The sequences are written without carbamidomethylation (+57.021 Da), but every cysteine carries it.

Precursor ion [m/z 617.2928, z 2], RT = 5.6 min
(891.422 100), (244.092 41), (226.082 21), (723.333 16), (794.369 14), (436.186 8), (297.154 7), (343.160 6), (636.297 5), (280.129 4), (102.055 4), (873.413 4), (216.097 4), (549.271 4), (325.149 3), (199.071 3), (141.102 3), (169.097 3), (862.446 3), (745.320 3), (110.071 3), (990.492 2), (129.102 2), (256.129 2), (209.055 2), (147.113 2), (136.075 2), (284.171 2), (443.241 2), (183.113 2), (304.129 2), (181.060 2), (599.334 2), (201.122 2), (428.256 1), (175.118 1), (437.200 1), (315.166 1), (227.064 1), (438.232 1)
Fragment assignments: 147.113 (y1 +K), 436.186 (y3 +CE), 549.271 (y4 +L), 636.297 (y5 +S), 723.333 (y6 +S), 794.369 (y7 +A), 891.422 (y8 +P), 990.492 (y9 +V), 244.092 (b2 +EN), 343.160 (b3 +V), 129.102 (y1-H2O), 873.413 (y8-H2O), 226.082 (b2-H2O), 227.064 (b2-NH3), 325.149 (b3-H2O), 102.055 (a1), 216.097 (a2), 315.166 (a3), 141.102 (int. PA-CO), 169.097 (int. PA), 183.113 (int. SL-H2O), 201.122 (int. SL), 256.129 (int. PAS)
Putative peptide: ENVPASSLCEK
Reliability: confident
Other candidates: none
Mods: only the fixed ones
Monoisotopic mass: 1232.5707 Da
Intensity explained: 86%
Bonds covered: 8 of 10
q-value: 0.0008
Neutral mass: 1232.571 Da

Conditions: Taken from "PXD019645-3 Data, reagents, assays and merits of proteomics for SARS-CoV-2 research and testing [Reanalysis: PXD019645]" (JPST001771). Digestion: trypsin. Mass spectrometer used: Orbitrap Fusion Lumos.